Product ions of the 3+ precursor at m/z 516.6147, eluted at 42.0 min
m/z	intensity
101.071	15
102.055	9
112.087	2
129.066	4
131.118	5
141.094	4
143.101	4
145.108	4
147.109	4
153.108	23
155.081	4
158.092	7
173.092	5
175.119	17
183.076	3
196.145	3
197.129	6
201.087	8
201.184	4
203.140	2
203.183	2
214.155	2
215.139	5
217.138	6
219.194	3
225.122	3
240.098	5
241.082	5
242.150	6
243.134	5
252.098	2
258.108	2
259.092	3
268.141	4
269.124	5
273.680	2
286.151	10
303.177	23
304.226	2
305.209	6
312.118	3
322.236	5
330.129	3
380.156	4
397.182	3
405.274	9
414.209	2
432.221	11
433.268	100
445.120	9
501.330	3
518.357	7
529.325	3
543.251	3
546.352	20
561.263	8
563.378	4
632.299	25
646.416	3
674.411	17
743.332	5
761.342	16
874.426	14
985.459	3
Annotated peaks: Q immonium at 101.071; E immonium at 102.055; R-NH3 immonium at 112.087; y1-NH3 at 158.092; int EA-CO at 173.092; y1 at 175.119; int EA-H2O at 183.076; int EA at 201.087; int LQ-CO at 214.155; int LE-CO at 215.139; int LE-H2O at 225.122; int EQ-H2O at 240.098; int EE-H2O at 241.082; int LQ at 242.150; int LE at 243.134; int EQ at 258.108; int EE at 259.092; y2-NH3 at 286.151; y2 at 303.177; whole tag at 305.209; int EAE-H2O at 312.118; int EAE at 330.129; a1 at 405.274; y3-H2O at 414.209; y3 at 432.221; b1 at 433.268; a2 at 518.357; b2-NH3 at 529.325; y4-H2O at 543.251; b2 at 546.352; y4 at 561.263; y5 at 632.299; a3 at 646.416; b3 at 674.411; y6-H2O at 743.332; y6 at 761.342; y7 at 874.426; y8-NH3 at 985.459
Potential peptides:
  (itraq8)-QLQLEAEEQR	very strong, 99%
PTMs: an iTRAQ 8-plex tag on the N-terminus | Formula: C58[13C]7H110N19[15N]O23 | Calculated monoisotopic mass: 1546.8258 Da | Precursor error: -2.3 ppm | Bond coverage: 9 of 9 | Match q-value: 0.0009 | Source protein: Leucine rich repeat containing 47 (Lrrc47, F1LT49) | Residues the ladder does not order: none

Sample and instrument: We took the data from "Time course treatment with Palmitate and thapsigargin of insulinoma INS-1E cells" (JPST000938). The sample is from Rattus rattus. The sample: material: INS-1E insulinoma cells; strain: INS-1E. The protease used was trypsin. Instrument and fragmentation method: LTQ Orbitrap Velos, HCD.